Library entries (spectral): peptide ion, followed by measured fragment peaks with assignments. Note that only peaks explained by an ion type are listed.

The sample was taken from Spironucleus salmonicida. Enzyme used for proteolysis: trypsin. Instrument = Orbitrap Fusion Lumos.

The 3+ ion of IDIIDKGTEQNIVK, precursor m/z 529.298
129.102[3689] y1-H2O+
130.086[1000] y1-NH3+
147.112[2136] y1+
199.180[2357] internal-II-CO
201.123[7881] a2+
227.174[503] internal-II
229.117[6685] b2+
244.128[1919] internal-DK
246.180[2729] y2+
342.201[1465] b3+
357.212[498] internal-IDK
359.262[507] y3+
473.306[421] y4+
485.234[269] internal-EQNI
508.788[3535] y9++
557.296[1028] b10++
566.301[5444] y10++
584.338[347] y5-NH3+
601.364[1332] y5+
613.838[520] y11-H2O++
622.843[5078] y11++
670.874[409] y12-NH3++
679.384[6875] y12++
727.892[1083] y13-H2O++
728.388[1354] y13-NH3++
730.406[1019] y6+
736.899[8315] y13++
831.454[1547] y7+
870.468[805] y8-H2O+
888.475[10000] y8+
1016.569[2201] y9+
1131.595[4119] y10+
1227.615[508] b11+
1244.677[926] y11+
Match confidence: 99%

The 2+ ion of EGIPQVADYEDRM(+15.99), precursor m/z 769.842
187.070[1298] b2+
198.123[323] internal-PQ-CO
226.117[4988] internal-PQ
322.153[613] y2+
325.185[1982] internal-PQV
396.222[528] internal-GIPQ
511.248[572] internal-PQVAD
566.222[1239] y4+
588.268[569] y10-CH4SO++
611.259[693] y10-H2O++
611.751[2739] y10-NH3++
620.266[10000] y10++
665.286[1744] y5-CH4SO+
729.284[3164] y5+
780.313[1311] y6-CH4SO+
844.311[2993] y6+
851.348[3513] y7-CH4SO+
897.335[477] y7-H2O+
915.346[8477] y7+
950.415[3303] y8-CH4SO+
1014.416[7207] y8+
1142.477[1302] y9+
1175.529[3716] y10-CH4SO+
1239.522[4258] y10+
Match confidence: 99%